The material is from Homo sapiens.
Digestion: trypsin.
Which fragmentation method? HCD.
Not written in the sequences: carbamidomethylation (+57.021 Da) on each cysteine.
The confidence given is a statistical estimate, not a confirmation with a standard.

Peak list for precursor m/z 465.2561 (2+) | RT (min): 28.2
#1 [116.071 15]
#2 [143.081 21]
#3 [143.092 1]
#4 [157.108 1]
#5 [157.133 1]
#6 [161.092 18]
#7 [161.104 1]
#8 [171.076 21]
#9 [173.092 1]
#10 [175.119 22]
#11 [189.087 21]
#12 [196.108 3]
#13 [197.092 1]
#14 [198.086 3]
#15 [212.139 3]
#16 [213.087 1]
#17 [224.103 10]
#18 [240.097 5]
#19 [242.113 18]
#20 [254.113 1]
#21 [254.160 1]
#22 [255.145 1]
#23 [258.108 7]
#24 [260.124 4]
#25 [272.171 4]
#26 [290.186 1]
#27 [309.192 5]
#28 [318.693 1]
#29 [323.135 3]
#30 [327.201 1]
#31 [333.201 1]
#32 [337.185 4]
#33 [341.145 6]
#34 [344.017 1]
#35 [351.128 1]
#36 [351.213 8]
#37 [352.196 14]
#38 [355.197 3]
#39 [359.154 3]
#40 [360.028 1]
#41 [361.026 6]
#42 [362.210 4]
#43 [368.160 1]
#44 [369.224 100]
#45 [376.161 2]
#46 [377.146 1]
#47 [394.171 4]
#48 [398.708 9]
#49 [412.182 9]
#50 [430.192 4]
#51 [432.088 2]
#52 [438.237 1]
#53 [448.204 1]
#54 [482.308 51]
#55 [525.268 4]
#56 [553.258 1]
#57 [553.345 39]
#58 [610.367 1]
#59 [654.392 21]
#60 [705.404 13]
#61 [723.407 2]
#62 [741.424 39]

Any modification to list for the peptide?
Negative.

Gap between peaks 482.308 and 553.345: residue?
The observed gap, 71.037, agrees with the residue mass of alanine (A), 71.037.

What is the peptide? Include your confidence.
1) STSTALPPR | near certain

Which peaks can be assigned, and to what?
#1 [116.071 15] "?"
#2 [143.081 21] "?"
#3 [143.092 1] "?"
#4 [157.108 1] "y1-H2O"
#5 [157.133 1] "?"
#6 [161.092 18] "a2"
#7 [161.104 1] "?"
#8 [171.076 21] "b2-H2O"
#9 [173.092 1] "internal TA"
#10 [175.119 22] "y1"
#11 [189.087 21] "b2"
#12 [196.108 3] "?"
#13 [197.092 1] "?"
#14 [198.086 3] "?"
#15 [212.139 3] "?"
#16 [213.087 1] "?"
#17 [224.103 10] "?"
#18 [240.097 5] "?"
#19 [242.113 18] "internal STA-H2O"
#20 [254.113 1] "?"
#21 [254.160 1] "y2-H2O"
#22 [255.145 1] "y2-NH3"
#23 [258.108 7] "b3-H2O"
#24 [260.124 4] "internal STA"
#25 [272.171 4] "y2"
#26 [290.186 1] "?"
#27 [309.192 5] "?"
#28 [318.693 1] "y6-H2O++"
#29 [323.135 3] "?"
#30 [327.201 1] "?"
#31 [333.201 1] "?"
#32 [337.185 4] "?"
#33 [341.145 6] "?"
#34 [344.017 1] "?"
#35 [351.128 1] "?"
#36 [351.213 8] "y3-H2O"
#37 [352.196 14] "y3-NH3"
#38 [355.197 3] "?"
#39 [359.154 3] "b4-H2O"
#40 [360.028 1] "?"
#41 [361.026 6] "?"
#42 [362.210 4] "y7-H2O++"
#43 [368.160 1] "?"
#44 [369.224 100] "y3"
#45 [376.161 2] "?"
#46 [377.146 1] "?"
#47 [394.171 4] "?"
#48 [398.708 9] "?"
#49 [412.182 9] "?"
#50 [430.192 4] "b5-H2O"
#51 [432.088 2] "?"
#52 [438.237 1] "?"
#53 [448.204 1] "b5"
#54 [482.308 51] "y4"
#55 [525.268 4] "?"
#56 [553.258 1] "?"
#57 [553.345 39] "y5"
#58 [610.367 1] "?"
#59 [654.392 21] "y6"
#60 [705.404 13] "?"
#61 [723.407 2] "y7-H2O"
#62 [741.424 39] "y7"

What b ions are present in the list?
b2 and b5.

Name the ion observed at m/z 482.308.
m/z 482.308 corresponds to y4, i.e. the last 4 residues (LPPR), charge 1+.

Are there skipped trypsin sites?
No missed cleavages.